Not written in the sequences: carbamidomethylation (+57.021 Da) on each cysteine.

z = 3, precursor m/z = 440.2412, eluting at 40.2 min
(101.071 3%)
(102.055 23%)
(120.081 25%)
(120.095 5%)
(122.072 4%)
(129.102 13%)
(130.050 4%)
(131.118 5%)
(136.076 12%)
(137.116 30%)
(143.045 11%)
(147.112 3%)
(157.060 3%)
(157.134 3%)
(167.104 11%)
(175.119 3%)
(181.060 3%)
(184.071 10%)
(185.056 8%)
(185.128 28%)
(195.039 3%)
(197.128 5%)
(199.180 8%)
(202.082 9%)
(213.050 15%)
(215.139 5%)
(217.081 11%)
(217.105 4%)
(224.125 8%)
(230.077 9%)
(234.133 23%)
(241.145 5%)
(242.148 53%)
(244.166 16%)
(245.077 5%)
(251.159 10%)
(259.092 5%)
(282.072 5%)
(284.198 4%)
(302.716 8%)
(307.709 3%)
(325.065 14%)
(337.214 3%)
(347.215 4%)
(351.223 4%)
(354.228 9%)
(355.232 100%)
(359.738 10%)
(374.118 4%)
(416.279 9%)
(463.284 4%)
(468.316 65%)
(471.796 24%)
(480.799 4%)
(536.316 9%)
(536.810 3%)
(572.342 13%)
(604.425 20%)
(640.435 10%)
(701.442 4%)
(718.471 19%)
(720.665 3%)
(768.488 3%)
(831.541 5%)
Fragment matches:
185.128: y1
242.148: y2
355.232: y3
468.316: y4
604.425: y5
302.716: y5^2+
718.471: y6
359.738: y6^2+
416.279: y7^2+
480.799: y8^2+
230.077: b2
701.442: y6-NH3
351.223: y6-NH3^2+
471.796: y8-H2O^2+
536.316: y9-H2O^2+
536.810: y9-NH3^2+
213.050: b2-NH3
202.082: a2
217.081: int DE-CO
245.077: int DE
251.159: int NK[Label:13C(6)15N(2)]
259.092: int EE
284.198: int LLG
374.118: int DEE
102.055: immonium E
Candidate sequences:
* NDEELNK[Label:13C(6)15N(2)]LLGR[Label:13C(6)15N(4)] - 0.99
PTMs: a heavy SILAC label on K7 and a heavy SILAC label on R11
Calculated monoisotopic mass: 1317.7007 Da
Intensity explained: 60%
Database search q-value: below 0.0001

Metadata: Source species: Homo sapiens. The study seeks nuclear proteins that bind specifically to nucleosomes carrying H2A lysine 119 monoubiquitination. Immobilised unmodified H2A or H2AK119ub1 mononucleosomes were incubated with SILAC light or heavy 293T nuclear extracts, and the pull-downs were combined and analysed in forward and label-swapped reverse experiments, each in duplicate. Sample details: strain: HEK293T; material: nuclear extract pull-down; extract: mononucleosome pull-down, in-gel digest; bait: H2AK119ub1 mononucleosome and unmodified H2A mononucleosome mixed. Digested with trypsin. Fragment spectra were generated by HCD and measured on Q Exactive.